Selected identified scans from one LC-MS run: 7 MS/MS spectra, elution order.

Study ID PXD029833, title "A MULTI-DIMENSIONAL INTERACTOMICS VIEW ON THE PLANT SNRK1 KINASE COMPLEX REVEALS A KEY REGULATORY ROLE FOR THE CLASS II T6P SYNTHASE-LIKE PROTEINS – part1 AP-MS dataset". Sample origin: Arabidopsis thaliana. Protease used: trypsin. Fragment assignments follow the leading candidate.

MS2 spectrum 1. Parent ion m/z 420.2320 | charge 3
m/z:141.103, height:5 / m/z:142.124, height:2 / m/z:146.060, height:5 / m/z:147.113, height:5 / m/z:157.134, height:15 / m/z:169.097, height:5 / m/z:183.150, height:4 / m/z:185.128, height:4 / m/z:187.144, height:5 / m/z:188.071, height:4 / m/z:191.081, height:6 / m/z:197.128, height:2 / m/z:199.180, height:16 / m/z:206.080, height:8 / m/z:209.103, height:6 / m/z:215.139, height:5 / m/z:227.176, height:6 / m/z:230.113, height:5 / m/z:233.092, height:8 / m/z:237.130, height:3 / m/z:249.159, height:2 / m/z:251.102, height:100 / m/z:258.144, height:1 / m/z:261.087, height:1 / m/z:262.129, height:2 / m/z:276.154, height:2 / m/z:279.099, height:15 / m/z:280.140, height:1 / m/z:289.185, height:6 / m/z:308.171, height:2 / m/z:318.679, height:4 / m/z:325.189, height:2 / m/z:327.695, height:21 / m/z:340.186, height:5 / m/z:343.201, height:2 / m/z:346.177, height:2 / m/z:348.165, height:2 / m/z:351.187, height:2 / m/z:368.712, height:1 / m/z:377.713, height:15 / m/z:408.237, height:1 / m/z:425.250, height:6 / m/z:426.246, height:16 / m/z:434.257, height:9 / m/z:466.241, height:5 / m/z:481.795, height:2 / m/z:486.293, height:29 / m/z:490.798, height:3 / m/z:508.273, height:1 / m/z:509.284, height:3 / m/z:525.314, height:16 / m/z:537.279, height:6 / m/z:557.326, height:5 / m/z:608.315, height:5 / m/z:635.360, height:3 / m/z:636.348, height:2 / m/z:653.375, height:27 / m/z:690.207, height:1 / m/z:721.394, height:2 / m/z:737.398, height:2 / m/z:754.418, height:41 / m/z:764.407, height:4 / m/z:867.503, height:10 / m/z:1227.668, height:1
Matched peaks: y1 +K 147.113; y3 +AA 289.185; y4 +H 426.246; y5 +V 525.314; y6 +Q 653.375; y7 +T 754.418; y7^2 377.713; y8 +L 867.503; y8^2 434.257; y9^2 +I 490.798; b2 +DY 279.099; y4-18 408.237; y6-17 636.348; y6-17^2 318.679; y7-17 737.398; y7-18^2 368.712; y8-18^2 425.250; y9-18^2 481.795; b2-18 261.087; a2 251.102; internal-LT-28 187.144; internal-LT-18 197.128; internal-IL-28 199.180; internal-HA 209.103; internal-LT 215.139; internal-IL 227.176; internal-TQ 230.113; internal-HAA 280.140; internal-VHA 308.171; internal-TQVH 466.241
Suggested sequence: DYILTQVHAAK, 0.99
Bonds covered: 8 of 10
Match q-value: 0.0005
Observed mass: 1257.674 Da

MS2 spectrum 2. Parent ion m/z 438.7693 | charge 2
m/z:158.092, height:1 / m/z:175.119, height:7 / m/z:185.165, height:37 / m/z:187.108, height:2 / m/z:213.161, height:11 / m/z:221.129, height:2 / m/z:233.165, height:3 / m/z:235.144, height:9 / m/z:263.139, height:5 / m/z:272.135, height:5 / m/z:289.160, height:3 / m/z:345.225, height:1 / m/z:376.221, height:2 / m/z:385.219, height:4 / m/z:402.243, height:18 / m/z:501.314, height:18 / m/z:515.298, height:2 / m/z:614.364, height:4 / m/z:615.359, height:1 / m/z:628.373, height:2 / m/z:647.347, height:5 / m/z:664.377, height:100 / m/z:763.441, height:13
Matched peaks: y1 +R 175.119; y2 +N 289.160; y3 +L 402.243; y4 +V 501.314; y5 +Y 664.377; y6 +V 763.441; b2 +LV 213.161; b3 +Y 376.221; y1-17 158.092; y2-17 272.135; y3-17 385.219; y5-17 647.347; a2 185.165; internal-VY-28 235.144; internal-VY 263.139
Suggested sequence: LVYVLNR, 0.99
Bonds covered: 6 of 6
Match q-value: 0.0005
Observed mass: 875.524 Da

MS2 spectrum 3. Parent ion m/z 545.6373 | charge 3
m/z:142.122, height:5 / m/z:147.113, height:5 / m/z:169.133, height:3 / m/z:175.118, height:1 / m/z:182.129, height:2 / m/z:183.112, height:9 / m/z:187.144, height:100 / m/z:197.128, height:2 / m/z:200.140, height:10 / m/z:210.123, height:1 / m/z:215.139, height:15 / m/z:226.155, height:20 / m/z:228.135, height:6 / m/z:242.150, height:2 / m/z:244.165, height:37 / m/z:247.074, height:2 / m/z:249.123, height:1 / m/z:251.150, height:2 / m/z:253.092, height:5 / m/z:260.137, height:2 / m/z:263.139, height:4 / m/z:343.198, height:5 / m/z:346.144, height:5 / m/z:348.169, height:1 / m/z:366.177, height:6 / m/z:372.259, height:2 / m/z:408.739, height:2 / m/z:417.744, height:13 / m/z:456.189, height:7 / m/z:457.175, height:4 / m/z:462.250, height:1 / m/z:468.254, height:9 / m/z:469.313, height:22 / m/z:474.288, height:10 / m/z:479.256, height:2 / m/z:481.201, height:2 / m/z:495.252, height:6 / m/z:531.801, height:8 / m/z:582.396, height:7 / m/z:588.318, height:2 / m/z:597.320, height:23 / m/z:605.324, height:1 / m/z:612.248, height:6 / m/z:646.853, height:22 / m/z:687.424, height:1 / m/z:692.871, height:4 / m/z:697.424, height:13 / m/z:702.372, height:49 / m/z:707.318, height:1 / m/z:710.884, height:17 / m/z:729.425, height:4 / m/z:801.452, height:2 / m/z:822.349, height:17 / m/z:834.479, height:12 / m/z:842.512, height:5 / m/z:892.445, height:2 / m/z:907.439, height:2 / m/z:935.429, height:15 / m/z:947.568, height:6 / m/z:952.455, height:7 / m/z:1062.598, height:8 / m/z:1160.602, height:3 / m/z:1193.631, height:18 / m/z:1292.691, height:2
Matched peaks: y1 +K 147.113; y2 +P 244.165; y3 +K 372.259; y4 +P 469.313; y5 +I 582.396; y6 +D 697.424; y7 +H 834.479; y7^2 417.744; y8 +I 947.568; y8^2 474.288; y9 +D 1062.598; y9^2 531.801; y10 +M 1193.631; y10^2 597.320; y11 +V 1292.691; y11^2 646.853; y12^2 +Q 710.884; b2 +TI 215.139; b3 +Q 343.198; y2-18 226.155; y7-18^2 408.739; y10-18^2 588.318; y12-17^2 702.372; b2-18 197.128; a2 187.144; internal-QV-28 200.140; internal-QV 228.135; internal-IQ 242.150; internal-MD 247.074; internal-IH 251.150; internal-HD 253.092; internal-VMD 346.144; internal-DIH 366.177; internal-DIHD 481.201
Suggested sequence: TIQVMDIHDIPKPK, 0.99
Bonds covered: 12 of 13
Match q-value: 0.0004
Observed mass: 1633.890 Da

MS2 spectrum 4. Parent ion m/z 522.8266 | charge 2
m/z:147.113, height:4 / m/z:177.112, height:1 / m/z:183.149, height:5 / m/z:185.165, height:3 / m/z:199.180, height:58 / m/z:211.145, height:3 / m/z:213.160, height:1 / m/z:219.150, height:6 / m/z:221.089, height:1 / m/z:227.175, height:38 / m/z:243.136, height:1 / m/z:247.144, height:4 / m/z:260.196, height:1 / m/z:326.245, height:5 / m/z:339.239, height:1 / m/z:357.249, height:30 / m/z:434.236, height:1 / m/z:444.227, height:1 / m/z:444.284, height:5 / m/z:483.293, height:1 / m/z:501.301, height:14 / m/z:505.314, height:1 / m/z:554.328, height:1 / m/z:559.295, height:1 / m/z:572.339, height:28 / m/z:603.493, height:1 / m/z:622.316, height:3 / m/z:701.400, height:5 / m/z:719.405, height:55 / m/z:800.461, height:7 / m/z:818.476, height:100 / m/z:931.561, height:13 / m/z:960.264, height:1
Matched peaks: y1 +K 147.113; y2 +I 260.196; y3 +P 357.249; y4 +S 444.284; y5 +G 501.301; y6 +A 572.339; y7 +F 719.405; y8 +V 818.476; y9 +I 931.561; b2 +II 227.175; b3 +V 326.245; y3-18 339.239; y5-18 483.293; y6-18 554.328; y7-18 701.400; y8-18 800.461; a2 199.180; internal-PI-28 183.149; internal-IV-28 185.165; internal-PI 211.145; internal-IV 213.160; internal-VF-28 219.150; internal-VF 247.144
Suggested sequence: IIVFAGSPIK, 0.99
Bonds covered: 9 of 9
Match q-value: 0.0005
Observed mass: 1043.639 Da

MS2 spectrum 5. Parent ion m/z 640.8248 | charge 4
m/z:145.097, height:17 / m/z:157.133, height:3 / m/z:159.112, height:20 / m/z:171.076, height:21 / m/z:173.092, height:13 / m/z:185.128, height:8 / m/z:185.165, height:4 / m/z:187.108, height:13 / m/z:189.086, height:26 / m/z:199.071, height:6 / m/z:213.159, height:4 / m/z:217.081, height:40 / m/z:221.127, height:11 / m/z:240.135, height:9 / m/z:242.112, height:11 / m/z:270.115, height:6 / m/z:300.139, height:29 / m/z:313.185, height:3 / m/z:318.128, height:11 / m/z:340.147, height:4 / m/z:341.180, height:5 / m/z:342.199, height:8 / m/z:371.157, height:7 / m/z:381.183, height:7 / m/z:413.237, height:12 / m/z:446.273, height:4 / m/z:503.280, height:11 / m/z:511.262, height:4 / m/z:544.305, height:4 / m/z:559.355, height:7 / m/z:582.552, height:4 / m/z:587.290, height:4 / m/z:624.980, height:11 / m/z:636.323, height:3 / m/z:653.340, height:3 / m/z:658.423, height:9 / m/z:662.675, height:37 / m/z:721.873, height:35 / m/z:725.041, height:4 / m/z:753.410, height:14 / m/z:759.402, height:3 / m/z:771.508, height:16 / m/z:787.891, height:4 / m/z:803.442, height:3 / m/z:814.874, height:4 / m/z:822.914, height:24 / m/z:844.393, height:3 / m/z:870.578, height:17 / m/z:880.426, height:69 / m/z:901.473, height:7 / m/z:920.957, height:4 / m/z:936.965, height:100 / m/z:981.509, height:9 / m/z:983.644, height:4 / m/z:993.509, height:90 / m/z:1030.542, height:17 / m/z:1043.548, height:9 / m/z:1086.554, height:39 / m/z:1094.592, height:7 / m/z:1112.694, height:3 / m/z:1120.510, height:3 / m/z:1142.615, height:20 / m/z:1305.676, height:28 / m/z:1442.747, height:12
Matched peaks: y4 503.280; y9 1142.615; y10 +Y 1305.676; y10^2 653.340; y11 +H 1442.747; y11^2 721.873; y13^2 +AM 822.914; y14^2 +D 880.426; y14^3 587.290; y15^2 +L 936.965; y15^3 624.980; y16^2 +L 993.509; y16^3 662.675; y18^2 +SV 1086.554; b2 +TD 217.081; b3 +T 318.128; b2-18 199.071; b4-18 371.157; a2 189.086; precursor-18^4 636.323; internal-TA-28 145.097; internal-SV-28 159.112; internal-TA 173.092; internal-VL-28 185.165; internal-SV 187.108; internal-VL 213.159; internal-LLD 342.199; internal-LLDA 413.237
Suggested sequence: TDTASVLLDAMHYIEFLHEQVK, 0.99
Bonds covered: 11 of 21
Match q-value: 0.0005
Observed mass: 2559.270 Da

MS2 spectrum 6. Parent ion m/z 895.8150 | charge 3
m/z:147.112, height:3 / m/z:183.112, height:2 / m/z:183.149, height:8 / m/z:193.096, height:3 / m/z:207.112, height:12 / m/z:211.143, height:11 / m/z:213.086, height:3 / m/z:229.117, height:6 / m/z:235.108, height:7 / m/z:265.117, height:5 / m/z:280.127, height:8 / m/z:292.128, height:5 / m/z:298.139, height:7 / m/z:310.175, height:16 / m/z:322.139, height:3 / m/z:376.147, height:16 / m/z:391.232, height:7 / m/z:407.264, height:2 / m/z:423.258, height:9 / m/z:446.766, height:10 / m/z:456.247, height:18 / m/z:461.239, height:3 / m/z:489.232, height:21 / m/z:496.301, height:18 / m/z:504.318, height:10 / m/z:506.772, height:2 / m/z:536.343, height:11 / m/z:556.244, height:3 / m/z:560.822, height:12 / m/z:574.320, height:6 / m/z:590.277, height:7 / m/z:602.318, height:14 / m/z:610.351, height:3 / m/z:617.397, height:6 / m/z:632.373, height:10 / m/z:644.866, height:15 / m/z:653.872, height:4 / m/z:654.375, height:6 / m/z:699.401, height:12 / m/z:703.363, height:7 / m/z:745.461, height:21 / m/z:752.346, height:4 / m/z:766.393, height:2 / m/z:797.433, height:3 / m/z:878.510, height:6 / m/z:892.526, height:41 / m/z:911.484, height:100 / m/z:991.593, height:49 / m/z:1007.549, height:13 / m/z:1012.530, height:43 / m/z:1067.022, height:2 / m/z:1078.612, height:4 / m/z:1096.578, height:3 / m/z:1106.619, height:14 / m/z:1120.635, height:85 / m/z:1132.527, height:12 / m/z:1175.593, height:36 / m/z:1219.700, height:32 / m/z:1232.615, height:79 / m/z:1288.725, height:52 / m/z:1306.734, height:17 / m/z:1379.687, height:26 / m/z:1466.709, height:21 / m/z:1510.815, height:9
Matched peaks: y1 +K 147.112; y2 +Y 310.175; y3 +I 423.258; y4 +L 536.343; y5 +Y 699.401; y7 +PD 911.484; y7^2 456.247; y8 +T 1012.530; y8^2 506.772; y9 +Y 1175.593; y10 +G 1232.615; y11 +F 1379.687; y12 +S 1466.709; b2 +LP 211.143; b5 +PPV 504.318; b6 +L 617.397; b7 +Q 745.461; b8 +F 892.526; b9 +V 991.593; b10 +E 1120.635; b11 +V 1219.700; b12 +S 1306.734; b14 +FG 1510.815; b12-18 1288.725; a2 183.149; internal-SF-28 207.112; internal-PD 213.086; internal-VE 229.117; internal-SF 235.108; internal-YT 265.117; internal-SFG 292.128; internal-GYT 322.139; internal-PDY 376.147; internal-PPPV 391.232; internal-PPVL 407.264; internal-PDYL 489.232; internal-PDYLI 602.318; internal-PPPVLQ 632.373
Suggested sequence: LPPPVLQFVEVSFGYTPDYLIYK, 0.90 or PLPPVLQFVEVSFGYTPDYLIYK, 0.05
These differ by one swap of neighbours.
Bonds covered: 18 of 22
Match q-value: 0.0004
Observed mass: 2684.423 Da

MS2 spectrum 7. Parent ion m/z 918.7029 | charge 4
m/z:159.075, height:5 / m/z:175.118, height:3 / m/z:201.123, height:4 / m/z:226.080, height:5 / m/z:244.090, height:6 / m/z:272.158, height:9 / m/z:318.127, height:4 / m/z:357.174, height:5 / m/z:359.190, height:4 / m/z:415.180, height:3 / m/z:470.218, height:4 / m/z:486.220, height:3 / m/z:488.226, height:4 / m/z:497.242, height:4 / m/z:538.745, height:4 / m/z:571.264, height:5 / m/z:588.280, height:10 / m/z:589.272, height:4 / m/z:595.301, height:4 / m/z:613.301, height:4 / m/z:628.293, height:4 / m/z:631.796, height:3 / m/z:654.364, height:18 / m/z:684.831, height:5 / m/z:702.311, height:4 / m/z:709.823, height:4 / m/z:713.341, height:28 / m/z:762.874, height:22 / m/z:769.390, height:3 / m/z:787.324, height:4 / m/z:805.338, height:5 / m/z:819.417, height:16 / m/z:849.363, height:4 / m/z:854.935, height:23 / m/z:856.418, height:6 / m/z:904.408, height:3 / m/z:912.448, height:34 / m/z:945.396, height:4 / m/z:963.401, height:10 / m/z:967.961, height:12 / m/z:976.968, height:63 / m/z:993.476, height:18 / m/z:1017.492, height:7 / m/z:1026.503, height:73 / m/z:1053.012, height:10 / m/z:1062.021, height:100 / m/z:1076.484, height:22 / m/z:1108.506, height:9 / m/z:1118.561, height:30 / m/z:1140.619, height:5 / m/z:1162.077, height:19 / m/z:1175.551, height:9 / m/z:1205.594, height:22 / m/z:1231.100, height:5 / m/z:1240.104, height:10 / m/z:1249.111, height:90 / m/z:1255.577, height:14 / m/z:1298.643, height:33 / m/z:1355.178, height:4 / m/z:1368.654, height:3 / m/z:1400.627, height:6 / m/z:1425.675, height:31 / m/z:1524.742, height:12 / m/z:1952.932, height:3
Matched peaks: y1 +R 175.118; y5 654.364; y6 +D 769.390; y7 +S 856.418; y8 +H 993.476; y8^2 497.242; y9 +D 1108.506; y10 +F 1255.577; y10^2 628.293; y11 +L 1368.654; y11^2 684.831; y12 +G 1425.675; y12^2 713.341; y13 +V 1524.742; y13^2 762.874; y14^2 +L 819.417; y15^2 +A 854.935; y16^2 +D 912.448; y17 +E 1952.932; y17^2 976.968; y18^2 +V 1026.503; y19^2 +A 1062.021; y20^2 +L 1118.561; y21^2 +S 1162.077; y22^2 +S 1205.594; y23^2 +S 1249.111; y24^2 +V 1298.643; y25^2 +L 1355.178; b2 +SA 159.075; b3 +I 272.158; b4 +S 359.190; b5 +E 488.226; b8 +TME 849.363; b9 +N 963.401; b10 +L 1076.484; b11 +V 1175.551; y17-18^2 967.961; y18-18^2 1017.492; y19-18^2 1053.012; y23-18^2 1240.104; b5-18 470.218; b6-18 571.264; b7-18 702.311; b9-18 945.396; internal-IS 201.123; internal-EN-18 226.080; internal-EN 244.090; internal-SET 318.127; internal-ENL 357.174; internal-AVED 415.180
Suggested sequence: SAISETMENLVSSSLAVEDALVGLFDHSDHTLQR, 0.99
Bonds covered: 27 of 33
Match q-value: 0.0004
Observed mass: 3670.782 Da